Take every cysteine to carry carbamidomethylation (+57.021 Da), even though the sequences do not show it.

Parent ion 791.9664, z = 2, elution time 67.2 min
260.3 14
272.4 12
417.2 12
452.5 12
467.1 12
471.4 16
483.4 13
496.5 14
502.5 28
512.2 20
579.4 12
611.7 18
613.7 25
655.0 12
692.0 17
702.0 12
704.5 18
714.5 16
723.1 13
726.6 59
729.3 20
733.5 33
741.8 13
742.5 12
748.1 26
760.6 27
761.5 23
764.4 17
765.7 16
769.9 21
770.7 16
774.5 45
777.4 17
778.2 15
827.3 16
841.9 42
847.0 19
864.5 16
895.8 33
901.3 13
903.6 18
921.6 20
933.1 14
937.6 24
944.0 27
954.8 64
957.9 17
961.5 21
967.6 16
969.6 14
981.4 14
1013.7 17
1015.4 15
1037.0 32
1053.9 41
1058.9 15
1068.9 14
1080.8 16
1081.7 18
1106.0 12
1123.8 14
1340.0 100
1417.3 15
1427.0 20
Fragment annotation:
y5	613.7
y6 +I	726.6
y7 +D	841.9
y8 +I	954.8
y9 +V	1053.9
b4	417.2
b7 +IVI	742.5
b12	1340.0
a5	502.5
Potential peptides: {"SLTDIVIDINRVPK": "high, 90%"}
PTMs: none
Molecular formula: C70H123N19O22
Calculated monoisotopic mass: 1581.9090 Da
Error: +5.8 ppm
Matched intensity: 28%
Backbone bonds with an ion: 7 of 13
Neutral mass: 1581.918 Da
Termini: one end was not made by the enzyme
Residues whose order the peaks leave open: S1-D4, N10-V12, P13-K14

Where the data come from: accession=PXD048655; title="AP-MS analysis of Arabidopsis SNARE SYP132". The analysed material came from Arabidopsis thaliana. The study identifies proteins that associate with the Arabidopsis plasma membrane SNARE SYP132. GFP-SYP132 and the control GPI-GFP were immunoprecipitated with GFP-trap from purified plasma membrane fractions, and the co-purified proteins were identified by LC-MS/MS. Recorded for this sample: material: plasma membrane fraction, GFP-trap co-immunoprecipitate. The enzyme used for digestion was trypsin. Acquisition details: instrument LTQ Orbitrap Elite, fragmentation CID. Expect fragment mass errors of up to 0.5 m/z.